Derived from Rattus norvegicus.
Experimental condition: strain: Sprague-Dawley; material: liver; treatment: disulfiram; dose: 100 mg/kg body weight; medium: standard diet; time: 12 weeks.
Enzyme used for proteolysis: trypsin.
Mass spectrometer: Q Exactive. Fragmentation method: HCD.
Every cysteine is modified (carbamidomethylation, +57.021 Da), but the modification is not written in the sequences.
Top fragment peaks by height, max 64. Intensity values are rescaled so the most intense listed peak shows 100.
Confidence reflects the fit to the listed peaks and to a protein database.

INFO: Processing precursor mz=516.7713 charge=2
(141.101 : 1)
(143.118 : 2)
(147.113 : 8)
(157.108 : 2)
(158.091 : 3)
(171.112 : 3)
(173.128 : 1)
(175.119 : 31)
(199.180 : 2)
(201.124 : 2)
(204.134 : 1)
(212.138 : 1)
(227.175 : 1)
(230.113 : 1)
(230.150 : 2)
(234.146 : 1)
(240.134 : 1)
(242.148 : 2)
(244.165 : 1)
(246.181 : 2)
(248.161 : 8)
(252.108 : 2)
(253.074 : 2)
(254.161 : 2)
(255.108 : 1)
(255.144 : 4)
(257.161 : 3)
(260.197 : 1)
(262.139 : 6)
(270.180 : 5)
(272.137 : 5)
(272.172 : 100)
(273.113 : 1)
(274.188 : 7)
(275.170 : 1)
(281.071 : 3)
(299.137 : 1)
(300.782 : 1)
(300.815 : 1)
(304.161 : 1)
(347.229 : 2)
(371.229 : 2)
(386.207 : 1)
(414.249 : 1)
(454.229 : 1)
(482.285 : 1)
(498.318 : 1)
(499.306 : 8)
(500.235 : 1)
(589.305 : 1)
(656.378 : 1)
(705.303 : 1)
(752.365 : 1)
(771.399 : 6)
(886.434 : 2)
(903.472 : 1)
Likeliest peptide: no confident match
Observed mass: 1031.528 Da